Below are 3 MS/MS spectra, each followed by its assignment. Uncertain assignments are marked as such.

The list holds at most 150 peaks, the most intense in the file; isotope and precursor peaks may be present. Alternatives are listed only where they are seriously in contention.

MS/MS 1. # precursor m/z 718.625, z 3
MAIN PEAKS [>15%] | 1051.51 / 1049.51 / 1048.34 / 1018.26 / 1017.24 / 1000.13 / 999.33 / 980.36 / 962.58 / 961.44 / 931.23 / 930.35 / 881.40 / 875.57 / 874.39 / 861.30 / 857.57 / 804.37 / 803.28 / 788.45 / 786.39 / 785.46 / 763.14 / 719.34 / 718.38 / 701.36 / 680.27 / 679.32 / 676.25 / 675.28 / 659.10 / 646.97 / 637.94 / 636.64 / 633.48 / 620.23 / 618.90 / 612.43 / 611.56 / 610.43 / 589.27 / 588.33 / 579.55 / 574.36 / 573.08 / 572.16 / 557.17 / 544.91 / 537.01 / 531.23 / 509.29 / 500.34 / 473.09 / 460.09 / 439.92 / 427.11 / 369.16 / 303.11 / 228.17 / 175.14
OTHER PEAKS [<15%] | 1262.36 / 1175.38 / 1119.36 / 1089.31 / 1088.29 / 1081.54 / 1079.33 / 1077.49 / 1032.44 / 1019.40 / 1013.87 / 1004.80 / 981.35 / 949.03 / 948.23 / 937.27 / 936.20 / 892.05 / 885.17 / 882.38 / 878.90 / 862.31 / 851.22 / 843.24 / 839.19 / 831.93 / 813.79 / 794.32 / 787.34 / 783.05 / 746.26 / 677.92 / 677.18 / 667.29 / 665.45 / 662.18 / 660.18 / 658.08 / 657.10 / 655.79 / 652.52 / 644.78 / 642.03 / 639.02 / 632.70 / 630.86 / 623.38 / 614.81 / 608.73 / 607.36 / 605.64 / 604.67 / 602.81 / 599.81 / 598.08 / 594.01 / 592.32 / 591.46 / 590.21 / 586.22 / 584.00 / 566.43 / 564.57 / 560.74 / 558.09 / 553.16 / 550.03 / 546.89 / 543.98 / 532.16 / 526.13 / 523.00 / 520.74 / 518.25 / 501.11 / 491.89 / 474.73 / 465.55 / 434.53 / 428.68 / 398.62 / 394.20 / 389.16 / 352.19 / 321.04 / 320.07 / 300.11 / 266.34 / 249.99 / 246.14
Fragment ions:
y1+	175.14
y2+	246.14
y3+	303.11
y5+	531.23
y6+	588.33
y7+	675.28
y8+	803.28
y9+	874.39
y10+	961.44
y11+	1048.34
y20++	999.33
b2+	320.07
b5+	659.10
b6+	746.26
b8+	948.23
b8++	474.73
b9++	518.25
b3-H3PO4+	389.16
b4-H2O+	526.13
b7-H2O+	843.24
b7+ or b17++	861.30
y5+ iso1	532.16
y6+ iso1	589.27
y8+ iso1	804.37
y9+ iso1	875.57
y10+ iso1	962.58
y11+ iso1	1049.51
Candidates:
1) RYS(ph)GDSDSSASSAQSGPMGAR: 65%
2) RYSGDS(ph)DSSASSAQSGPMGAR: 20%
3) RY(ph)SGDSDSSASSAQSGPMGAR: 10%
These differ only in where the modification sits.
Measured neutral mass: 2152.853 Da

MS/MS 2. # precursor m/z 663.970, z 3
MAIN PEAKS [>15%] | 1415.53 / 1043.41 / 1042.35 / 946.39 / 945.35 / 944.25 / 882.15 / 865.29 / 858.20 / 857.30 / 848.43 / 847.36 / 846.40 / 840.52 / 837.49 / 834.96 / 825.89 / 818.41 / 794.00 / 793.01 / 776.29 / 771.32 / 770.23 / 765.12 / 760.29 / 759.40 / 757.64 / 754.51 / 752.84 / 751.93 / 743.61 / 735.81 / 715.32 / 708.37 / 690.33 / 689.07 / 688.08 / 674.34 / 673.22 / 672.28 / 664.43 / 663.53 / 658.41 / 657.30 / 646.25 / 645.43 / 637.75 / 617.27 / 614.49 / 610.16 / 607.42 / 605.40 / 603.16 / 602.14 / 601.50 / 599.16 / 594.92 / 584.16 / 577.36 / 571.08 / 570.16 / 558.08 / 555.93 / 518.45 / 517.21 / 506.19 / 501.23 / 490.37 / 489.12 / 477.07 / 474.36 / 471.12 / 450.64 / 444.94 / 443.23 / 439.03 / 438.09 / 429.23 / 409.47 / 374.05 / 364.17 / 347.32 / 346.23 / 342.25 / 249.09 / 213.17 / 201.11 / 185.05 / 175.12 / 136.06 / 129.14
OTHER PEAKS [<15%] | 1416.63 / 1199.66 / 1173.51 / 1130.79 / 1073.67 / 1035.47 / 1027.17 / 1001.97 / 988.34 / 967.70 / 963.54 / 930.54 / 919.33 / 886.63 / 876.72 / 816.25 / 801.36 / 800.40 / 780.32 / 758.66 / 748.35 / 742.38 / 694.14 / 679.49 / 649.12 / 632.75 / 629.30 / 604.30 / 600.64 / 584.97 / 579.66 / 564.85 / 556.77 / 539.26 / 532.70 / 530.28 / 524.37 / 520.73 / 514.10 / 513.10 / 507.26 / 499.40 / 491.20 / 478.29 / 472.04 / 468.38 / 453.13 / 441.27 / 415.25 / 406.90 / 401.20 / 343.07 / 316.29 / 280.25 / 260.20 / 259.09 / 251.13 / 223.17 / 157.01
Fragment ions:
y1+	175.12
y4+	506.19
y5+	673.22
y6+	770.23
y7+	857.30
y8+	944.25
y9+	1043.41
b2+	201.11
b3+	364.17
b7+	818.41
b8++	474.36
y6-H3PO4+	672.28
y13-H3PO4+	1415.53
b14-H3PO4++	742.38
y13-H3PO4++ or y12++	708.37
imm(Y)	136.06
y4+ iso1	507.26
y5+ iso1	674.34
y13-H3PO4+ iso1	1416.63
Candidates:
1) ISYIPDEEVSSPS(ph)PPHR: 90%
2) ISYIPDEEVSS(ph)PSPPHR: 5%
These differ only in where the modification sits.
Measured neutral mass: 1988.888 Da

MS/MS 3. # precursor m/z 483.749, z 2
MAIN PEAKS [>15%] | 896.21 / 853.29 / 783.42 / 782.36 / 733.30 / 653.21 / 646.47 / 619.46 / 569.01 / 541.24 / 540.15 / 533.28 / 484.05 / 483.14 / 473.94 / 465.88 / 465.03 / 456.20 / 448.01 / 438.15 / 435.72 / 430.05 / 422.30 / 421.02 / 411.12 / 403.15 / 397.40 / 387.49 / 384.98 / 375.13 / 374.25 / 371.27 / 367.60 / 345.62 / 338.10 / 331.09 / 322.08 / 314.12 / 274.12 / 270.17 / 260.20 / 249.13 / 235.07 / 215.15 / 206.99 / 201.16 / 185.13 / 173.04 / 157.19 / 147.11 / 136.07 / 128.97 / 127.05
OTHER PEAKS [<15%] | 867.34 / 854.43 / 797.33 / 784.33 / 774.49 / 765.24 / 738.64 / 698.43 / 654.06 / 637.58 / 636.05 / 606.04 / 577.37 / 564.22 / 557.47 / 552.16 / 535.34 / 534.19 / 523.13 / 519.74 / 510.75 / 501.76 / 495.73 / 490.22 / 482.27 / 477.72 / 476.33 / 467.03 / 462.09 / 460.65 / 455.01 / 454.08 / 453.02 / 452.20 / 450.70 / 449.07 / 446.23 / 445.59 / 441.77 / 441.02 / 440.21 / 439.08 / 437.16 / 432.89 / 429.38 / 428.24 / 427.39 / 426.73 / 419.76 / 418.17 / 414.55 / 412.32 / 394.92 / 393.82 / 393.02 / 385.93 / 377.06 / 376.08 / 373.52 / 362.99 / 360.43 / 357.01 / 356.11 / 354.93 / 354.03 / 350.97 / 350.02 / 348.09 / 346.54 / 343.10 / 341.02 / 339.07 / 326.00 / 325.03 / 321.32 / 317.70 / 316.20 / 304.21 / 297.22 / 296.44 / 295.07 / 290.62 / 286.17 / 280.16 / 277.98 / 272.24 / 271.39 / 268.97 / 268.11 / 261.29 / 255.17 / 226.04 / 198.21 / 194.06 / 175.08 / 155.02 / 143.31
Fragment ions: none
Candidates: not identified
Measured neutral mass: 965.483 Da

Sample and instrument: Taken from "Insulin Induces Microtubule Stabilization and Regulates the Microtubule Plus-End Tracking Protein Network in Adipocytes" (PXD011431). Species in the dataset: Rattus norvegicus and Mus musculus. Immunoprecipitation, SDS-PAGE with Coomassie stain; interactome lanes cut into seven slices or single protein bands excised; in-gel trypsin digestion, C18 desalting; LC-MS/MS on Orbitrap Elite and Orbitrap Fusion Lumos. Fragments were measured at unit resolution, so match them within 0.5 m/z.